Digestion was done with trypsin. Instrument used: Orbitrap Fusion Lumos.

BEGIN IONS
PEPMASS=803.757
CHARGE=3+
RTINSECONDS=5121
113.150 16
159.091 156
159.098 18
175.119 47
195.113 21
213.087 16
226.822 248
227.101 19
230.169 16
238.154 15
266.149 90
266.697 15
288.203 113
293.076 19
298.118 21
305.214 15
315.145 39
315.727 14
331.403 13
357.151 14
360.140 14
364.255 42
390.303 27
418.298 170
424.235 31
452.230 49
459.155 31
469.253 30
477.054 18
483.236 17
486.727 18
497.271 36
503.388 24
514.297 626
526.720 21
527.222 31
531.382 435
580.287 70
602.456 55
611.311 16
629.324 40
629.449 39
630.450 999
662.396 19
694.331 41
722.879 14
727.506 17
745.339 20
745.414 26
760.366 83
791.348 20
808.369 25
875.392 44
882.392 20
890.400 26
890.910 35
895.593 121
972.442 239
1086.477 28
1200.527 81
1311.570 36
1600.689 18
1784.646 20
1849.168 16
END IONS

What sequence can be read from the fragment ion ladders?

Charge 3+ and m/z 803.757 put the neutral mass of the precursor at 2408.249 Da.

Beginning at water plus a proton (19.018), read the y ions from the C-terminus:
y1 175.119: +156.101 = R
y2 288.203: +113.084 = L/I
y4 514.297: +226.094 = a gap, perhaps E + P
y5 629.324: +115.027 = D
y6 760.366: +131.042 = M
y7 875.392: +115.026 = D
y8 972.442: +97.050 = P
y9 1086.477: +114.035 = N
y10 1200.527: +114.050 = N
Gap from the last y ion to MH+: 1208.73 = residues not identified by this step

Here is the b series, read from the N-terminus and starting from a proton (1.007):
b1 418.298: +417.291 = L/I with the terminal +304.21
b2 531.382: +113.084 = L/I
b3 630.450: +99.068 = V
b4 727.506: +97.056 = P
b6 895.593: +168.087 = a gap, perhaps A + P

From b 895.593, y 1200.527 and the neutral mass: 314.14 = a gap, perhaps Q + W

Sequence with mass gaps: (+304.21)-LLVP<168.087><314.14>NNPDMD<226.094>LR. L stands for leucine or isoleucine, which have the same mass.

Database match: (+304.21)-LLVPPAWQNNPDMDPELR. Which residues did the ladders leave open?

The gap of 168.087 is PA, calculated 168.090.
The gap of 314.14 is WQ, calculated 314.138.
The gap of 226.094 is PE, calculated 226.095.
Calculated mass 2408.248 Da; observed 2408.249 Da.

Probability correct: 99%
Assigned peaks:
- y1, 175.12
- y2, 288.20
- y4, 514.30
- y5, 629.32
- y6, 760.37
- y7, 875.39
- y8, 972.44
- y8++, 486.73
- y9, 1086.48
- y10, 1200.53
- y15++, 890.40
- b1, 418.30
- b2, 531.38
- b3, 630.45
- b4, 727.51
- b6, 895.59
- y4-NH3, 497.27
- y5-H2O, 611.31
- y11-NH3, 1311.57
- a1, 390.30
- a2, 503.39
- a3, 602.46
- int. PP, 195.11
- int. PD, 213.09
- int. PE, 227.10
- int. PPA, 266.15
- int. WQ, 315.15
- int. QNN, 357.15
- int. PPAW, 452.23
- int. PDMD, 459.16
- int. PAWQ, 483.24
- int. PPAWQ, 580.29
- int. PPAWQN, 694.33
- immonium W, 159.09
- whole tag, 305.21